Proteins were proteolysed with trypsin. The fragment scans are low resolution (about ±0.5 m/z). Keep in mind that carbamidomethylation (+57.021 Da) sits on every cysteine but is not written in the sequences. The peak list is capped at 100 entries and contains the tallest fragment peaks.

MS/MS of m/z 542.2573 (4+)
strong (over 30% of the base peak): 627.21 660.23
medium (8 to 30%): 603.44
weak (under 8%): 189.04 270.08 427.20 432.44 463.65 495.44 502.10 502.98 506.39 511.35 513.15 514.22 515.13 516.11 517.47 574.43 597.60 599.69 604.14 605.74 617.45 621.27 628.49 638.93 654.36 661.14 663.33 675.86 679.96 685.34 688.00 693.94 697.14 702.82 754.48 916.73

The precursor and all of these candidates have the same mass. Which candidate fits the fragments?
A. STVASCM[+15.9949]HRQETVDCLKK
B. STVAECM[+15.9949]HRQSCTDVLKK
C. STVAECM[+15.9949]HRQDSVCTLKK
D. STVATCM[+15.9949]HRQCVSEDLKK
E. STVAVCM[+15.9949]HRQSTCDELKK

A, STVASCM[+15.9949]HRQETVDCLKK. For the b and y ions, the match counts are 11 for A, 7 for B, 7 for C, 7 for D and 7 for E.

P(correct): 98%
Fragment assignments:
- y5, 663.33
- y10^2, 638.93
- y13^3, 574.43
- y14^3, 603.44
- y15^3, 627.21
- y16^3, 660.23
- b3-18, 270.08